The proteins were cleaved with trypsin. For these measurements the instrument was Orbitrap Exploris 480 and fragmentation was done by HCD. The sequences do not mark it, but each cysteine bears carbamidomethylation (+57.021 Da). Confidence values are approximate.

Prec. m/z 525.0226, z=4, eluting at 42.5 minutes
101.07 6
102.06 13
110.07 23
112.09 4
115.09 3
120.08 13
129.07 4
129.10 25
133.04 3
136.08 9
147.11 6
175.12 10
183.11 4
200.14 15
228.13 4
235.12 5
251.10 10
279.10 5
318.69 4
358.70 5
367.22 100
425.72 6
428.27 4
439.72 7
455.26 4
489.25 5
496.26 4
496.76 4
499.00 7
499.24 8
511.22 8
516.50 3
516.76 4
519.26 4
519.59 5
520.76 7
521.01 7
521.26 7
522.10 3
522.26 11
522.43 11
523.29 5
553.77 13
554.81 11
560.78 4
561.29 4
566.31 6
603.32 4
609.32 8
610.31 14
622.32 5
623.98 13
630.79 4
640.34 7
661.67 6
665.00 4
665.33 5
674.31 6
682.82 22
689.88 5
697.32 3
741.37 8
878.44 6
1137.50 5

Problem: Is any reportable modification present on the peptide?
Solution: Negative.

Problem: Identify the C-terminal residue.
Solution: R, that is, arginine.

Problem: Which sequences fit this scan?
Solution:
1. NLERPMHLEEDPHAPRR | fairly high

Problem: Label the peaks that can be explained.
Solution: 102.06 (immonium E); 110.07 (immonium H); 112.09 (immonium R-NH3); 175.12 (y1); 200.14 (a2); 228.13 (b2); 235.12 (int. PH); 318.69 (y5++); 358.70 (y6-NH3++); 367.22 (y6++); 428.27 (y3); 439.72 (b7++); 489.25 (y8++); 496.26 (b8++); 496.76 (b8++ isotope); 520.76 (precursor-NH3++++); 521.01 (precursor-NH3++++ isotope); 521.26 (precursor-NH3++++ 2nd isotope); 522.26 (int. RPMH); 553.77 (y9++); 560.78 (b9++); 561.29 (b9++ isotope); 610.31 (y10++); 623.98 (y15+++); 661.67 (y16+++); 674.31 (b11-NH3++); 682.82 (b11++); 741.37 (b6); 878.44 (b7)